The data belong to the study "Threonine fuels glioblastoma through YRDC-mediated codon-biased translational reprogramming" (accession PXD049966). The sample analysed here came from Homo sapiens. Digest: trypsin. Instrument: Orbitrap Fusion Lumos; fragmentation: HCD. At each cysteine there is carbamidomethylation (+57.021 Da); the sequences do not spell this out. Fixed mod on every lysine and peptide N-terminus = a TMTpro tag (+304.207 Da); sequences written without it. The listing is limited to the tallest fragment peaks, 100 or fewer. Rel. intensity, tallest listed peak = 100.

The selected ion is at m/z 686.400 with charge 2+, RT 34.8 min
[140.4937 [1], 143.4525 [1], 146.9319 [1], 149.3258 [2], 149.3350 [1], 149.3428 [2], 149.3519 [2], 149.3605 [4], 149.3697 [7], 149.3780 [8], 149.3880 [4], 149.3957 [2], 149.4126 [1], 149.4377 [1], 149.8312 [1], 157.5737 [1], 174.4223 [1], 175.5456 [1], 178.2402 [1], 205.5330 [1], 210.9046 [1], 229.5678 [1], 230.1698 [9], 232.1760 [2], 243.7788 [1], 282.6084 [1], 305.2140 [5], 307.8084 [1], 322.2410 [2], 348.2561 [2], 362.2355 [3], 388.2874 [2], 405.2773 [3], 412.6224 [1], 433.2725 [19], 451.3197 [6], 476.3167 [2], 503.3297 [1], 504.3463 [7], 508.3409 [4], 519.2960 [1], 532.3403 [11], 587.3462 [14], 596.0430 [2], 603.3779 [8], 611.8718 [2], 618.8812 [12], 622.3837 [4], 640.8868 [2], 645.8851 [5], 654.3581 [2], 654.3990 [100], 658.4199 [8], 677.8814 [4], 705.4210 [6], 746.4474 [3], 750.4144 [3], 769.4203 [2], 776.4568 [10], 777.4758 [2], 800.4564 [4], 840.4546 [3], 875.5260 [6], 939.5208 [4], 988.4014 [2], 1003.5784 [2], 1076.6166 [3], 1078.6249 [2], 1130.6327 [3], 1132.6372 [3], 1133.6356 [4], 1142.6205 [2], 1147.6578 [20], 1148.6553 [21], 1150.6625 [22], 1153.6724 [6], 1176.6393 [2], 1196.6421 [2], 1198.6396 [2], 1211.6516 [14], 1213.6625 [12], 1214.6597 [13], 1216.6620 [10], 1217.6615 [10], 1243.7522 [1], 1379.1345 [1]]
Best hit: QVAM[+15.9949]NGK
Probability correct: 99%
Backbone bonds with an ion: 6 of 6
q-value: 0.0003
Organism: Homo sapiens
Order taken from the database: none
Explained peaks:
  451.3197 y1
  508.3409 y2
  622.3837 y3
  769.4203 y4
  840.4546 y5
  939.5208 y6
  433.2725 b1
  532.3403 b2
  603.3779 b3
  750.4144 b4
  705.4210 y4-CH4SO
  776.4568 y5-CH4SO
  875.5260 y6-CH4SO
  800.4564 b5-CH4SO
  405.2773 a1
  504.3463 a2
  654.3990 p-CH4SO^2+
  677.8814 p-NH3^2+
  305.2140 whole tag